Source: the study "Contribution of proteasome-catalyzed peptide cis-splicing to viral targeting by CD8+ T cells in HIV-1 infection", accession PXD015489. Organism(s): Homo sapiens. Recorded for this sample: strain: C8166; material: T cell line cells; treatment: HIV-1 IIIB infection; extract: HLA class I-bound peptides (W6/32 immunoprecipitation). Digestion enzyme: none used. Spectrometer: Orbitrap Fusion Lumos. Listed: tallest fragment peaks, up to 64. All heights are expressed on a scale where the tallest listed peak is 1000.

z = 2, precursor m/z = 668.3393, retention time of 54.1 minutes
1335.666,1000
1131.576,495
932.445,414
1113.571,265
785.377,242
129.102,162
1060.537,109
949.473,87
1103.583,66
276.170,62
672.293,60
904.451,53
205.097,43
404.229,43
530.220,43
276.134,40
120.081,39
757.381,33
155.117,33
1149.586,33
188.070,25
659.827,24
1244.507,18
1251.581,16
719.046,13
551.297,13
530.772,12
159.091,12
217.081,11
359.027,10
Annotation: [(205.10, "y1 +W"), (276.13, "y2 +A"), (404.23, "y3 +K"), (551.30, "y4 +F"), (530.22, "b4"), (672.29, "b6 +AA"), (785.38, "b7 +L"), (932.45, "b8 +F"), (1060.54, "b9 +K"), (530.77, "b9^2+"), (1131.58, "b10 +A"), (904.45, "y8-NH3"), (1113.57, "b10-H2O"), (757.38, "a7"), (1103.58, "a10"), (659.83, "prec-NH3^2+"), (1335.67, "prec"), (276.17, "internal-FK"), (120.08, "Imm-F"), (159.09, "Imm-W")]
Top candidate: REEDAALFKAW (very strong, 99%)
Modified residues: none; Mass error: +1.6 ppm; Backbone bonds with an ion: 6 of 10; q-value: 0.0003; Protein: Interferon regulatory factor 4 (IRF4, Q15306); Location: 64-74; Organism: Homo sapiens; Observed mass: 1334.664 Da